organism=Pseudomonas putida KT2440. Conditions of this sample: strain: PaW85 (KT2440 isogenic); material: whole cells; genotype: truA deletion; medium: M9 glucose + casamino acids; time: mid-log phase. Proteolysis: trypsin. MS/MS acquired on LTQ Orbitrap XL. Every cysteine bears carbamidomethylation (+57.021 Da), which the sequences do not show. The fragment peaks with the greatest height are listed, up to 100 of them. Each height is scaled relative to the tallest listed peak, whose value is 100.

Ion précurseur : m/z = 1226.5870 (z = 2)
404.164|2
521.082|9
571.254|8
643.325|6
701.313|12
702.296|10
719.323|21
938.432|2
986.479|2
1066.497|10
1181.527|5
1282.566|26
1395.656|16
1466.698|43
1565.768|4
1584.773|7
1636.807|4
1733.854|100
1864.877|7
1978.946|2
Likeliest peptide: ALTGMNMPAVAITDQSNMCSLVK [firm, 99%]
Elemental formula: C101H174N28O34S4; Share of listed intensity explained: 92%; Bonds covered: 11 of 22; Protein: DNA polymerase III subunit alpha (dnaEA, Q88MG5); Residues: 29-51; Taxon: Pseudomonas putida; Order not shown by the fragments: A1-M5, S16-K23
What each peak is:
y16 1733.85
y13 1466.70
y11 1282.57
b7 719.32
y12 1395.66
b7-H2O 701.31
b7-NH3 702.30
y9 1066.50
b6-NH3 571.25
y17 1864.88
y10 1181.53
y14 1565.77
y15 1636.81
b10 986.48
y18 1978.95
y8 938.43